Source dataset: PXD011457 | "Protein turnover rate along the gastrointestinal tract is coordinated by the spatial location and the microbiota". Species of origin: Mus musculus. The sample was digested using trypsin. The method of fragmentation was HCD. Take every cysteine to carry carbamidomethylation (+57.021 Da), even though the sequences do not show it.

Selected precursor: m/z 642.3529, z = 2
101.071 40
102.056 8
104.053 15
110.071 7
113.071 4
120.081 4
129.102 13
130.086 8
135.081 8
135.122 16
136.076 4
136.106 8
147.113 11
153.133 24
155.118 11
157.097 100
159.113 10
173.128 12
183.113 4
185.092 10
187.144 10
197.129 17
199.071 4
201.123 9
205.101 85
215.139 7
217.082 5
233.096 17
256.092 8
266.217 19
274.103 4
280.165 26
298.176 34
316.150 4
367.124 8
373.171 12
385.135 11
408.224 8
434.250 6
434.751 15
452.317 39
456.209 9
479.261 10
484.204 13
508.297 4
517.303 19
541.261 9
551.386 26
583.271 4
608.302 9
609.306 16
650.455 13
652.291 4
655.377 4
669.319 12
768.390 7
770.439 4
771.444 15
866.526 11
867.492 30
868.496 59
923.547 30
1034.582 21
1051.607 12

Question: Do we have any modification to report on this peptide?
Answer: The answer is yes: a heavy SILAC label on K12.

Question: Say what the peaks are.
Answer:
| m/z | ion |
|---|---|
| 153.133 | y1 |
| 266.217 | y2 |
| 452.317 | y4 |
| 551.386 | y5 |
| 650.455 | y6 |
| 866.526 | y8 |
| 923.547 | y9 |
| 1051.607 | y10 |
| 233.096 | b2 |
| 135.122 | y1-18 |
| 136.106 | y1-17 |
| 1034.582 | y10-17 |
| 517.303 | y10-18^2 |
| 205.101 | a2 |
| 256.092 | int(GSE-18) |
| 274.103 | int(GSE) |
| 316.150 | int(SEV) |
| 373.171 | int(GSEV) |
| 101.071 | immonium Q |
| 102.056 | immonium E |
| 104.053 | immonium M |

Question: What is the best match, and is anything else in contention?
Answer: TMQGSEVVSVLK(+6) (prob. 99%)

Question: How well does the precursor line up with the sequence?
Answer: Against the calculated m/z of 642.3522, the error is +1.1 ppm.

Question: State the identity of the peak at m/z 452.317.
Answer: m/z 452.317: y4, the last 4 residues (SVLK), charge 1+.

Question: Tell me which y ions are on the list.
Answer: y1, y2, y4, y5, y6, y8, y9 and y10.